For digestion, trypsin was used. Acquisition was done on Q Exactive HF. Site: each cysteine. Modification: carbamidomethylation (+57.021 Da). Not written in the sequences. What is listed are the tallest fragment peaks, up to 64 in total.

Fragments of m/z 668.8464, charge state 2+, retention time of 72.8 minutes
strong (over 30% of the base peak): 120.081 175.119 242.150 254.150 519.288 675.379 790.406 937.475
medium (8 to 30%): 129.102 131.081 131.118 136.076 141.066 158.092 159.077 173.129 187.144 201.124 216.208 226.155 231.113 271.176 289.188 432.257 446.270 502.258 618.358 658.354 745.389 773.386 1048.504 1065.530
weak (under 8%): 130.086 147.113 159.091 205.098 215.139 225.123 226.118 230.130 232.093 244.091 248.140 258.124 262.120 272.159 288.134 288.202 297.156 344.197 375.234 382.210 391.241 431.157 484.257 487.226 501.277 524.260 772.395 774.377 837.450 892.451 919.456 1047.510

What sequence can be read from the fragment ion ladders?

Charge 2+ and m/z 668.8464 put the neutral mass of the precursor at 1335.678 Da.

We read the y series from the C-terminus, starting from water plus a proton (19.018):
y1 175.119: +156.101 = R
y2 288.202: +113.083 = L/I
y3 375.234: +87.032 = S
y4 432.257: +57.023 = G
y5 519.288: +87.031 = S
y6 618.358: +99.070 = V
y7 675.379: +57.021 = G
y8 790.406: +115.027 = a mass that would fit D
y9 937.475: +147.069 = F
y10 1065.530: +128.055 = Q
Delta (MH+ - last y): 271.16 = unidentified residues

b series, read from the N-terminus, beginning at a proton (1.007):
b2 159.077: +158.070 = maybe A + S, or G + T; order not shown
b3 272.159: +113.082 = L/I

From these steps alone: <158.070>LQF<115.027>GVSGSLR. Each L may be isoleucine.

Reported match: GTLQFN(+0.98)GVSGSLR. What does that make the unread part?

158.070 = GT (calculated 158.069)
115.027 = N(+0.98) (calculated 115.027)
Total: 1335.678 Da calculated, 1335.678 Da from the precursor.

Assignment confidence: 99%
Identified fragments: y1 (175.119) | y2 (288.202) | y3 (375.234) | y4 (432.257) | y5 (519.288) | y6 (618.358) | y7 (675.379) | y8 (790.406) | y9 (937.475) | y10 (1065.530) | b2 (159.077) | b3 (272.159) | y1-NH3 (158.092) | y2-NH3 (271.176) | y5-H2O (501.277) | y5-NH3 (502.258) | y7-NH3 (658.354) | y8-H2O (772.395) | y8-NH3 (773.386) | y9-H2O (919.456) | y10-NH3 (1048.504) | y10-H2O 2+ (524.260) | b2-H2O (141.066) | b3-H2O (254.150) | b4-H2O (382.210) | a2 (131.081) | internal SL-CO (173.129) | internal TL-CO (187.144) | internal SL (201.124) | internal TL (215.139) | internal SGS (232.093) | internal LQ (242.150) | F immonium (120.081)